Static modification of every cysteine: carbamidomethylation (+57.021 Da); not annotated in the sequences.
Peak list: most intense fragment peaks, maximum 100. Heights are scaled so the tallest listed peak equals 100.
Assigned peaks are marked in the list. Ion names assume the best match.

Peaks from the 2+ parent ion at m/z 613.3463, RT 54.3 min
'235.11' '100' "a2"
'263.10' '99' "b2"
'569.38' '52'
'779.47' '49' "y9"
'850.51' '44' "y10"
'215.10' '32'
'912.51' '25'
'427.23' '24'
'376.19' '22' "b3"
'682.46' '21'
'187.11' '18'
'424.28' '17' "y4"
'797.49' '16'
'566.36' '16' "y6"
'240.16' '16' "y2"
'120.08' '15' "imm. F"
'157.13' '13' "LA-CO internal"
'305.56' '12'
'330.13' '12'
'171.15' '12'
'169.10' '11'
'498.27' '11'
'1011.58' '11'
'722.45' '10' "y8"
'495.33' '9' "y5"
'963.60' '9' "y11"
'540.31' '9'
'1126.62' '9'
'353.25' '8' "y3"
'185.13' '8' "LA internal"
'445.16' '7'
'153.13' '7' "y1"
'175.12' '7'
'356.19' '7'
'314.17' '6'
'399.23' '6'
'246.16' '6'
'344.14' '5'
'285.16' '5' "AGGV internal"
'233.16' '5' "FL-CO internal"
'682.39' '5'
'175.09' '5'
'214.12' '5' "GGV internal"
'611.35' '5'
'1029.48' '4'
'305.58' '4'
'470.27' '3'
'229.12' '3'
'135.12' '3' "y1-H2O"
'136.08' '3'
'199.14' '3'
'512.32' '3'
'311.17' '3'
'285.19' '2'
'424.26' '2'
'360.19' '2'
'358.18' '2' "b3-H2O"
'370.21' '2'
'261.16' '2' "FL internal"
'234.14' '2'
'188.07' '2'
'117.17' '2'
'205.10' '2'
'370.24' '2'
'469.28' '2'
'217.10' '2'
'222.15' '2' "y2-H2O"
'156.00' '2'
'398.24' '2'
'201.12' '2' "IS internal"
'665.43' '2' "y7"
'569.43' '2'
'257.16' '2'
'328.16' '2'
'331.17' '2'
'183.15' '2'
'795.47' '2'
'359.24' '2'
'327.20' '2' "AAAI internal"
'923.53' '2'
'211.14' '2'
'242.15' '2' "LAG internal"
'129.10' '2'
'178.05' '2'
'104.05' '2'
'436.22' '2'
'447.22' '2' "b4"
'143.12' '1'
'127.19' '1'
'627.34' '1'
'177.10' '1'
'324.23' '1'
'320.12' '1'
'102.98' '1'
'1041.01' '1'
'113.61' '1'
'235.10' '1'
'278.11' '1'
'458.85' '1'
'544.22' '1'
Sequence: DFLAGGVAAAISK[Label:13C(6)]
How sure: 0.99
Modified residues: a heavy SILAC label on K13; Molecular formula: C49[13C]6H90N14O17; Precursor error: -2.4 ppm; Intensity explained: 53%; Bond coverage: 11 of 12; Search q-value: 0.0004; Organism: Mus musculus

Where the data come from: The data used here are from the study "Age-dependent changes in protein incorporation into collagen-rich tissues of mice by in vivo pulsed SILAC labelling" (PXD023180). Sample origin: Mus musculus. Proteins were digested with trypsin. The fragmentation method was HCD.